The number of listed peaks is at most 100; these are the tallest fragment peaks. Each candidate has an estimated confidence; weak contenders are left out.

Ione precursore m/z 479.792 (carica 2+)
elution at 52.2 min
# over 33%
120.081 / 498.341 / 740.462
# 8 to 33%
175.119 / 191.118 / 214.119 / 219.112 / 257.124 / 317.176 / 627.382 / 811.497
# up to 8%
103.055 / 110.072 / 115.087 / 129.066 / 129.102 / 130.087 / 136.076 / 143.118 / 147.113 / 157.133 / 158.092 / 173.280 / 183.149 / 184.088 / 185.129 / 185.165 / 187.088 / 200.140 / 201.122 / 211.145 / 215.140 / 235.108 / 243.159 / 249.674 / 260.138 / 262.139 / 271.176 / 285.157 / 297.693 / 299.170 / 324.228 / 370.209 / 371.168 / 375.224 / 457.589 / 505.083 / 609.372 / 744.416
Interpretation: FAIEPLLR - firm
PTMs: none
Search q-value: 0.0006
Source protein: NAD-dependent epimerase/dehydratase domain-containing protein (TPE_1111, S5ZM07)
Assignments: 175.12: y1, 498.34: y4, 249.67: y4++, 627.38: y5, 740.46: y6, 811.50: y7, 219.11: b2, 158.09: y1-NH3, 271.18: y2-NH3, 609.37: y5-H2O, 191.12: a2, 157.13: int AI-CO, 183.15: int PL-CO, 185.13: int AI, 211.15: int PL, 324.23: int PLL, 120.08: Imm-F

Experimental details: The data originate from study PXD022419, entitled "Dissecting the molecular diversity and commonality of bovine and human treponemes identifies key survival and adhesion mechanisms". Recorded for this sample: organism: Treponema pedis; material: cell pellet. Digest: trypsin. MS/MS acquired on Q Exactive.